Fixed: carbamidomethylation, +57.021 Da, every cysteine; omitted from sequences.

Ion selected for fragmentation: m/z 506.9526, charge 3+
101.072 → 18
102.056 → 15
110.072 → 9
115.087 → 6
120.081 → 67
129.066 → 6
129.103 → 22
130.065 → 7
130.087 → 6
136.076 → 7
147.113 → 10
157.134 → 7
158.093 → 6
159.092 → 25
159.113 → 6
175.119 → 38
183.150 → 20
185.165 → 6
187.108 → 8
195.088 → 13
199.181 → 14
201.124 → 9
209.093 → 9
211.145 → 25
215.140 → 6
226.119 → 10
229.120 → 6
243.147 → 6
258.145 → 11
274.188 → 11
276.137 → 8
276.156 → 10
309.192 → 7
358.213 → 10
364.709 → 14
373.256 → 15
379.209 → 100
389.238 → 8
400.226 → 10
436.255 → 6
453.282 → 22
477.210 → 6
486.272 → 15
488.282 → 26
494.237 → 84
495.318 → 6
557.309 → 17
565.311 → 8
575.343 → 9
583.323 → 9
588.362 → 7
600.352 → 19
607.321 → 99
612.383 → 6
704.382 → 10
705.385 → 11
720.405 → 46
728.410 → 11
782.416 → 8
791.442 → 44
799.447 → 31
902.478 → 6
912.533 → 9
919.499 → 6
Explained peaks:
mz,ion
175.12,y1+
379.21,y3+
494.24,y4+
607.32,y5+
720.41,y6+
791.44,y7+
919.50,y8+
243.15,b2+
453.28,b4+
600.35,b5+
728.41,b6+
364.71,b6++
799.45,b7+
400.23,b7++
912.53,b8+
158.09,y1-NH3+
477.21,y4-NH3+
902.48,y8-NH3+
226.12,b2-NH3+
436.26,b4-NH3+
583.32,b5-NH3+
782.42,b7-NH3+
183.15,int(PL-CO)
201.12,int(ID-CO)
211.15,int(PL)
229.12,int(ID)
276.14,int(FQ)
358.21,int(PLF)
486.27,int(PLFQ)
557.31,int(PLFQA)
101.07,immonium Q
120.08,immonium F
Leading candidate: NKPLFQALIDGFR, 99%
Modifications: none
Mass error: +0.3 ppm
Bond coverage: 9 of 12
Protein: E3 ubiquitin-protein ligase CBL (CBL, P22681)
Position in protein: 321-333
Species: Homo sapiens
Neutral mass: 1517.836 Da
Order not shown by the fragments: N1-K2, P3-L4, G11-F12

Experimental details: The specimen is from Homo sapiens. The sample: material: kidney tissue; method: LC-MS/MS, Q Exactive HF. Fragmentation was carried out by HCD.